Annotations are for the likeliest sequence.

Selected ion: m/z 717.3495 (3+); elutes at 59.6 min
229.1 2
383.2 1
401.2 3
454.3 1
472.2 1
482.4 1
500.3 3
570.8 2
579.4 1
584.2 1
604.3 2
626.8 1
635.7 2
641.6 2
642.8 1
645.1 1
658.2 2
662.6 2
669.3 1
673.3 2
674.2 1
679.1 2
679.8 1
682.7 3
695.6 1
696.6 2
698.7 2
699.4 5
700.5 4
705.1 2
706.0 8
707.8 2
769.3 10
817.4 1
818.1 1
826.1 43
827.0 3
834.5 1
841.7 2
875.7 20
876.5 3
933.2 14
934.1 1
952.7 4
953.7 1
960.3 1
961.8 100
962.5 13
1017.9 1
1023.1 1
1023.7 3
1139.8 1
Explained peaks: y5 = 604.3 | y11 2+ = 662.6 | y13 2+ +VN = 769.3 | y14 2+ +N = 826.1 | y15 2+ +V = 875.7 | y16 2+ +D = 933.2 | y17 2+ +G = 961.8 | y17 3+ = 641.6 | y18 3+ +L = 679.1 | b2 +DL = 229.1 | b4 +GD = 401.2 | b5 +V = 500.3
Proposed sequence: DLGDVNVNAIEDYKNVSER
Confidence: confident, 99%
Mods: none; Formula: C90H144N26O35; Calculated monoisotopic mass: 2149.0287 Da; Mass error: -1.0 ppm; Cleavages seen: 8 of 18; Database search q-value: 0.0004; Protein: Chromosome partition protein Smc (smc, A0A1M5TAB2); Protein's organism: Butyrivibrio fibrisolvens; Order not shown by the fragments: V7-N8, A9-K14, N15-R19

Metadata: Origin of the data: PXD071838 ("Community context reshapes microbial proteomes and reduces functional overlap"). Seven gut bacterial species were grown in YCFA medium with wheat straw fiber or fructose as single cultures, pairwise cultures and four-member consortia to test how community partners reshape each species' proteome. Cell pellets and culture supernatants were profiled by GeLC-MS/MS or fractionated shotgun proteomics. Proteins were digested with trypsin. Fragmentation used: CID. Low-resolution MS/MS; allow 0.5 m/z on fragment masses.